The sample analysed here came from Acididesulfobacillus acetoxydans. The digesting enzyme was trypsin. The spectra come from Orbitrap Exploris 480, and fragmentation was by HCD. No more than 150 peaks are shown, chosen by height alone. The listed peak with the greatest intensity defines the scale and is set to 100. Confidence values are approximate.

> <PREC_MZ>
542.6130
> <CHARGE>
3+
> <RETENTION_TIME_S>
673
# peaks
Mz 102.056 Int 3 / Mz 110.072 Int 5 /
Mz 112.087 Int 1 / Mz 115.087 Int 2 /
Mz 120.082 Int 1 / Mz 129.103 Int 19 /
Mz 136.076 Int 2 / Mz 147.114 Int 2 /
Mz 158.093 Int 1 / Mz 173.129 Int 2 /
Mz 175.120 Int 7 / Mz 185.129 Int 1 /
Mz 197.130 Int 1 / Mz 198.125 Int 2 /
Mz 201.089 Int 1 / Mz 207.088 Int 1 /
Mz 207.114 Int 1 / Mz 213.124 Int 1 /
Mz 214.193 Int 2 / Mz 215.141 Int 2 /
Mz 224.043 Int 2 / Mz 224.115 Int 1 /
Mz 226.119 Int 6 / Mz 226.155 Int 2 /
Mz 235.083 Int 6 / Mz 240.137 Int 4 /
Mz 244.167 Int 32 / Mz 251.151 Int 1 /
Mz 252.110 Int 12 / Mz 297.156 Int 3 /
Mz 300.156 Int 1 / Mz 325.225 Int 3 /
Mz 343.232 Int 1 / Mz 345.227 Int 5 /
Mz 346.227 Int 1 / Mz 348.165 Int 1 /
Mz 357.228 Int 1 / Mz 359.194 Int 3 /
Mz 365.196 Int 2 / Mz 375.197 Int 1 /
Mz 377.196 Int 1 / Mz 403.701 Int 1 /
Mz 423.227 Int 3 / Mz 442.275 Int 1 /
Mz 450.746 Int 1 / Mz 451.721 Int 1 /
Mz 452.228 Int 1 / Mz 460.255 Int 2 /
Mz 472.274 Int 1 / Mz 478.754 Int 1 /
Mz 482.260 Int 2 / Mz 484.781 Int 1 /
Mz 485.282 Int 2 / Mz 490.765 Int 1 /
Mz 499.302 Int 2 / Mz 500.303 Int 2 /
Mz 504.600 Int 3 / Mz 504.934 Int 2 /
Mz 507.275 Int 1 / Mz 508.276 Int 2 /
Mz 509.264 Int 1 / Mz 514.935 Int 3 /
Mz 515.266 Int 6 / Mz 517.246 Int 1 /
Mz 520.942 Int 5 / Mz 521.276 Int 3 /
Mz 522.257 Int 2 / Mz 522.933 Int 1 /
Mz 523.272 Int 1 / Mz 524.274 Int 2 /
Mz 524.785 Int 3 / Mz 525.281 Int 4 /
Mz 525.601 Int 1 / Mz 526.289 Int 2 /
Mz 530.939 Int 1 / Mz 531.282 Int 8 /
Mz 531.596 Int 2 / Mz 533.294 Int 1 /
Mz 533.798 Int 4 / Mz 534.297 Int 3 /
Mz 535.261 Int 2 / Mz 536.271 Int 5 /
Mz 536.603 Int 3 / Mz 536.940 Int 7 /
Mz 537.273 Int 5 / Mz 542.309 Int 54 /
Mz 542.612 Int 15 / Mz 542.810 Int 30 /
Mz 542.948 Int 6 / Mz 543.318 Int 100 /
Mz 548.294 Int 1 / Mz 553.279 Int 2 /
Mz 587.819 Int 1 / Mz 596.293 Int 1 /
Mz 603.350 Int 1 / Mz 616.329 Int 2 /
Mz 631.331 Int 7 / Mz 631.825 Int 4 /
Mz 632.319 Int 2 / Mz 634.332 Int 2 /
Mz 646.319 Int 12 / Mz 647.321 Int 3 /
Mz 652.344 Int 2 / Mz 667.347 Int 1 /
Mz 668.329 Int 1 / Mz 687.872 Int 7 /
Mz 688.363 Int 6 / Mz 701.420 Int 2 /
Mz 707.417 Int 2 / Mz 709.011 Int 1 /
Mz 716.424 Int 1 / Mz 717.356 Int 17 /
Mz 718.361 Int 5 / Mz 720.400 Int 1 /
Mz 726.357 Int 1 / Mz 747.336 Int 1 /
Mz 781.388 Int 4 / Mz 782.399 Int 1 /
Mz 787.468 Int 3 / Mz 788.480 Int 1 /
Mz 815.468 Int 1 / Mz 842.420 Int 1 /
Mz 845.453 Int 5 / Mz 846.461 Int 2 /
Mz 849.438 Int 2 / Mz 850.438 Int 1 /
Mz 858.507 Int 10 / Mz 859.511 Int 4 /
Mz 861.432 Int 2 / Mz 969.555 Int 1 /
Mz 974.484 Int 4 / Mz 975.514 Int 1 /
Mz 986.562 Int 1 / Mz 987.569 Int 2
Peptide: NHLSTVEKADADGLR
Match confidence: 0.90
Other candidates: -
Mods: none; Elemental formula: C67H112N22O25; Mass error: +0.2 ppm; Bonds covered: 12 of 14; Precursor neutral mass: 1624.817 Da; Order not fixed by the main ion series: D10-A11, G13-L14
Matched peaks: 102.056 (imm E); 110.072 (imm H); 112.087 (imm R-NH3); 158.093 (y1-NH3); 175.120 (y1); 224.115 (a2); 235.083 (b2-NH3); 252.110 (b2); 345.227 (y3); 346.227 (y3 13C); 348.165 (b3-NH3); 365.196 (b3); 423.227 (y8(2+)); 452.228 (b4); 460.255 (y4); 490.765 (b9(2+)); 504.600 (y14(3+)); 504.934 (y14(3+) 13C); 525.281 (a5); 526.289 (a5 13C); 535.261 (b5-H2O); 536.940 (precursor-NH3(3+)); 537.273 (precursor-NH3(3+) 13C); 542.612 (precursor(3+)); 542.948 (precursor(3+) 13C); 553.279 (b5); 631.331 (y12(2+)); 634.332 (b6-H2O); 646.319 (y6); 647.321 (y6 13C); 652.344 (b6); 687.872 (y13(2+)); 717.356 (y7); 718.361 (y7 13C); 726.357 (b14(2+)); 781.388 (b7); 845.453 (y8); 846.461 (y8 13C)